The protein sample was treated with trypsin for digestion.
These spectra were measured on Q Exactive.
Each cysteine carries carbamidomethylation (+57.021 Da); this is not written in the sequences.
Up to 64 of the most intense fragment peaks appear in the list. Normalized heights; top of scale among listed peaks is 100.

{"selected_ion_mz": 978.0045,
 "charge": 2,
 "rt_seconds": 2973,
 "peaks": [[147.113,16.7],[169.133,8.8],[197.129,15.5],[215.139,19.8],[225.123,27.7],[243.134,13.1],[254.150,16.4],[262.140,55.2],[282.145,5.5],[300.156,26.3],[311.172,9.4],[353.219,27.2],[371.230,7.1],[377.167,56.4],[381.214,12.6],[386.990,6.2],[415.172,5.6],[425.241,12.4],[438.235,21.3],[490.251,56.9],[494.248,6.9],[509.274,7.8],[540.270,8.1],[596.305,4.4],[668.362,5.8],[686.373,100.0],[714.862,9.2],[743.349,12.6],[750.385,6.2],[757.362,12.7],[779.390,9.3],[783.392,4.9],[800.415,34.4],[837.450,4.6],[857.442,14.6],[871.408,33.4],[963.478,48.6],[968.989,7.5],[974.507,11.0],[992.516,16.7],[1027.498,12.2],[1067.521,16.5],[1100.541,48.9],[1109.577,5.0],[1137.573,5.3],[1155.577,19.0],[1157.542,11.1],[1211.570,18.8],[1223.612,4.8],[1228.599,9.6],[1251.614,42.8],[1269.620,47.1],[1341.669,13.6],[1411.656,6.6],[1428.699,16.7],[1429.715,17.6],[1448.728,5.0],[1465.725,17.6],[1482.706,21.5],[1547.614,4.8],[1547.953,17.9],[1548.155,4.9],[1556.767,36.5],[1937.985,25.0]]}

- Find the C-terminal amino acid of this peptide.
  Lysine, symbol K.

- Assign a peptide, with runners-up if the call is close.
  ELGVGASLQHYNPVIDDK - 0.90

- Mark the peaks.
  147.113 = y(1), 169.133 = internal PV-CO, 197.129 = internal PV, 215.139 = a(2), 225.123 = b(2)-H2O, 243.134 = b(2), 262.140 = y(2), 282.145 = b(3)-H2O, 300.156 = b(3), 311.172 = internal NPV, 377.167 = y(3), 381.214 = b(4)-H2O, 415.172 = internal HYN, 425.241 = internal PVID, 438.235 = b(5)-H2O, 490.251 = y(4), 509.274 = b(6)-H2O, 540.270 = internal PVIDD, 596.305 = b(7)-H2O, 668.362 = y(6)-H2O, 686.373 = y(6), 714.862 = y(12)^2, 750.385 = y(13)^2, 783.392 = y(7)-NH3, 800.415 = y(7), 837.450 = b(9)-H2O, 963.478 = y(8), 968.989 = precursor-H2O^2, 974.507 = b(10)-H2O, 992.516 = b(10), 1100.541 = y(9), 1137.573 = b(11)-H2O, 1155.577 = b(11), 1211.570 = y(10)-NH3, 1228.599 = y(10), 1251.614 = b(12)-H2O, 1269.620 = b(12), 1341.669 = y(11), 1428.699 = y(12), 1429.715 = y(12) M+1, 1448.728 = b(14)-NH3, 1482.706 = y(13)-NH3, 1556.767 = y(14)

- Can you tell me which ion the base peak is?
  Peak at m/z 686.373, assigned y(6): the last 6 residues (PVIDDK), charge 1+.

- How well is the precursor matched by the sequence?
  The theoretical m/z is 977.9971, which gives an error of +7.6 ppm.

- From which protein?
  Nitroreductase family protein (FUT82_08400, A0A0B7H142, Treponema phagedenis), residues 131 to 148.